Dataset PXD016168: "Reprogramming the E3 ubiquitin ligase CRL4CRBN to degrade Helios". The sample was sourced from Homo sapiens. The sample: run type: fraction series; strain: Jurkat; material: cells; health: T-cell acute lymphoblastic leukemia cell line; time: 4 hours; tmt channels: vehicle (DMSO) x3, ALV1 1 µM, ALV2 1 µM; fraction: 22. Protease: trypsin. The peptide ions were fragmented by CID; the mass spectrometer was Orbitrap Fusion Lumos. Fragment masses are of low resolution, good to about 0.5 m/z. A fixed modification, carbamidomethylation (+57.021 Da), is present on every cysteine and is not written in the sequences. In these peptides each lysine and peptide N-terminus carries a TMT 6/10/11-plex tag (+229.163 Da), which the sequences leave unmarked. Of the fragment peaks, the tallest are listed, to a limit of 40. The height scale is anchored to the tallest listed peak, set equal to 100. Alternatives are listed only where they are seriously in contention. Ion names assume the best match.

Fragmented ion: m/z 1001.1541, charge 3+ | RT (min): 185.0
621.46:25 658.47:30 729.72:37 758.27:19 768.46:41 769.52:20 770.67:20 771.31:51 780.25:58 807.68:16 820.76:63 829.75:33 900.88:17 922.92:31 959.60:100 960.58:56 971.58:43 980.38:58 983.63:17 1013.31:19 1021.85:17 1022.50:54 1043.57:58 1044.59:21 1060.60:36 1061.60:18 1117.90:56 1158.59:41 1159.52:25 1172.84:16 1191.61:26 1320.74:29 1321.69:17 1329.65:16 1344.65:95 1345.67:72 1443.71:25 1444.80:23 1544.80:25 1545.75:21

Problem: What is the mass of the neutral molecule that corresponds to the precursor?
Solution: 3000.440 Da, the result of (m/z minus 1.00728) times 3.

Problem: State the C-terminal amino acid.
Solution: Lysine, i.e. K.

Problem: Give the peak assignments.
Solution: y4 (621.46), y5 +F (768.46), y7 +CD (1043.57), y8 +D (1158.59), y9 +W (1344.65), y10 +V (1443.71), y11 +T (1544.80), y14^2+ +PYH (971.58), y15^2+ +T (1021.85), y17^2+ +WD (1172.84), b4 (658.47), b6 +WD (959.60), b7 +T (1060.60), b9 +PY (1320.74), b10^2+ +H (729.72), b11^2+ +T (780.25), b12^2+ +V (829.75), b14^2+ +WD (980.38), b16^2+ +CD (1117.90), y13^2+ or b13^2+ (922.92), y5 isotope (769.52), b6 isotope (960.58), y7 isotope (1044.59), b7 isotope (1061.60), y8 isotope (1159.52), b9 isotope (1321.69), y9 isotope (1345.67), y10 isotope (1444.80), y11 isotope (1545.75)

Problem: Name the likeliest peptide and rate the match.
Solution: DTLVWDTPYHTVWDCDFSTGK
Match confidence: 99%

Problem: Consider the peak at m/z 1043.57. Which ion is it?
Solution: mz=1043.57; ion=y7; description=the last 7 residues (CDFSTGK), charge 1+

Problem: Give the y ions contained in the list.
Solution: y4, y5, y7, y8, y9, y10, y11, y14, y15 and y17.